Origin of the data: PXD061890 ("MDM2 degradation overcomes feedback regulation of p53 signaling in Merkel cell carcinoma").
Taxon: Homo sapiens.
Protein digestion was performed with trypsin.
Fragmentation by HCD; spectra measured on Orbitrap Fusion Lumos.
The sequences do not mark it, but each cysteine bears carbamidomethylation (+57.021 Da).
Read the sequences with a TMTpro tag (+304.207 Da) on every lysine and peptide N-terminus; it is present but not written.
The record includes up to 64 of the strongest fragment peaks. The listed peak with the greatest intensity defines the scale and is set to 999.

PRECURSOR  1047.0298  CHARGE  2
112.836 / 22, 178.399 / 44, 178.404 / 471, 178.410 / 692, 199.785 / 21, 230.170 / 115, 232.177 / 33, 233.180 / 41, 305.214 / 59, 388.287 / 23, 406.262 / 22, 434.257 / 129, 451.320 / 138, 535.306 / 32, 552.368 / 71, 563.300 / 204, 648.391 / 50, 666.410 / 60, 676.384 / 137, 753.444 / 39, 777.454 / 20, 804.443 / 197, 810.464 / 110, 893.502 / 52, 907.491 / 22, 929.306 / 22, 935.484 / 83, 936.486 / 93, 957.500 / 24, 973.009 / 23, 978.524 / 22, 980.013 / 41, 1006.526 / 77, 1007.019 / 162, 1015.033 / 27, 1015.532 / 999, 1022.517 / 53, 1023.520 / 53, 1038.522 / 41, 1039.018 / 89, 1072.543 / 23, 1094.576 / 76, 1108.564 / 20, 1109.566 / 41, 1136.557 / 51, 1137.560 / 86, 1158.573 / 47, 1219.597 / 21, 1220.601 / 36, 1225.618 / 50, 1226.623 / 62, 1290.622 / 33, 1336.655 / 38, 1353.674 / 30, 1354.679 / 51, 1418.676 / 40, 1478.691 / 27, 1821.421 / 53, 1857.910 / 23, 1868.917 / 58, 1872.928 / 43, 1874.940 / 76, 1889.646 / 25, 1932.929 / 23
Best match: EEIQMSNM[Oxidation]GSNTK
Confidence in the match: 0.99
Theoretical neutral mass: 2092.0426 Da; Mass error: +1.2 ppm; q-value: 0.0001; Taxon: Homo sapiens; Measured neutral mass: 2092.045 Da
Ions assigned:
tag ion 305.214
a1 406.262
b1 434.257
y1 451.320
a2 535.306
y2 552.368
b2 563.300
a3 648.391
y3 666.410
b3 676.384
y4 753.444
b4 804.443
y5 810.464
y6-CH4SO 893.502
a5 907.491
b5 935.484
b5 iso1 936.486
y6 957.500
precursor-CH4SO^2 1015.033
b6 1022.517
b6 iso1 1023.520
precursor-NH3^2 1038.522
precursor-NH3^2 iso1 1039.018
y8-CH4SO 1094.576
a7 1108.564
b7 1136.557
y8 1158.573
b8-CH4SO 1219.597
y9-CH4SO 1225.618
y9-CH4SO iso1 1226.623
y10-CH4SO 1353.674